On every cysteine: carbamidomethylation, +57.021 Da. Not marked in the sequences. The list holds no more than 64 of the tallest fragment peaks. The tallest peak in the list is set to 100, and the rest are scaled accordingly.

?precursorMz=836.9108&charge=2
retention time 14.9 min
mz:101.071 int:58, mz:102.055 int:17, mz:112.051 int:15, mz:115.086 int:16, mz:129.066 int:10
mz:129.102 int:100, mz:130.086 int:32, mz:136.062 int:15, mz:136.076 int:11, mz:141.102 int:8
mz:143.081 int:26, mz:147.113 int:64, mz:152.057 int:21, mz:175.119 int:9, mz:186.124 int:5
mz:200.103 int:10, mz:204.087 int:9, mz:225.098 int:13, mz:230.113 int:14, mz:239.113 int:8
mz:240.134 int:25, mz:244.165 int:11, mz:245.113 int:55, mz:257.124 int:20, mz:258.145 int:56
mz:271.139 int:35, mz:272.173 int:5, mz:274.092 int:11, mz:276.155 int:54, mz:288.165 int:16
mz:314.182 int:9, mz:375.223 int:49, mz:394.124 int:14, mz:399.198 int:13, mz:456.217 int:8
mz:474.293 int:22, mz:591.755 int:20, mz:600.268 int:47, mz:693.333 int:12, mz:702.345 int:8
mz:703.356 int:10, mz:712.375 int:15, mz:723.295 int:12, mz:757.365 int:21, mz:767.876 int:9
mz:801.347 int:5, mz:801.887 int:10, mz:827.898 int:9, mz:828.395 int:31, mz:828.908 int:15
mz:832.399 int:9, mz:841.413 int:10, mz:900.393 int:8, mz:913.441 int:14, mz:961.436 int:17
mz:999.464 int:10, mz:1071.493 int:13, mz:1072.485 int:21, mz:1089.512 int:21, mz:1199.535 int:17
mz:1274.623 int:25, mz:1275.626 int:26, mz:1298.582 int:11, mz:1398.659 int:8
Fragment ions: y1 (147.113) | y2 (276.155) | y3 (375.223) | y4 (474.293) | y6 (703.356) | y7 (832.399) | y8 (961.436) | y9 (1089.512) | y11 (1274.623) | b2 (143.081) | b3 (271.139) | b4 (399.198) | b5 (456.217) | b7 (712.375) | b8 (841.413) | b11 (1199.535) | b11++ (600.268) | b12 (1298.582) | y1-H2O (129.102) | y1-NH3 (130.086) | y2-H2O (258.145) | y9-H2O (1071.493) | y9-NH3 (1072.485) | y12-NH3++ (693.333) | y13-NH3++ (757.365) | b11-NH3++ (591.755) | a2 (115.086) | prec-H2O++ (827.898) | prec-NH3++ (828.395) | int(GK) (186.124) | int(AQ) (200.103) | int(QQ) (257.124) | int(QGK) (314.182) | imm. Q (101.071) | imm. E (102.055) | y11 isotope (1275.626)
Candidate: AAQQGKQEENDVVEK
How sure: 99%
Theoretical neutral mass: 1671.8064 Da; Share of listed intensity explained: 71%; Bond coverage: 12 of 14; Protein match: Sorting nexin-8 (SNX8, Q9Y5X2); Residues: 302-316; Species: Homo sapiens; Precursor neutral mass: 1671.807 Da; Residues whose order the peaks leave open: N10-D11

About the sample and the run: Biological source: Homo sapiens. Sample details: run type: fraction series; strain: HCCLM3; material: cells; health: hepatocellular carcinoma; method: Q Exactive, data-dependent LC-MS/MS. The data were collected using HCD fragmentation.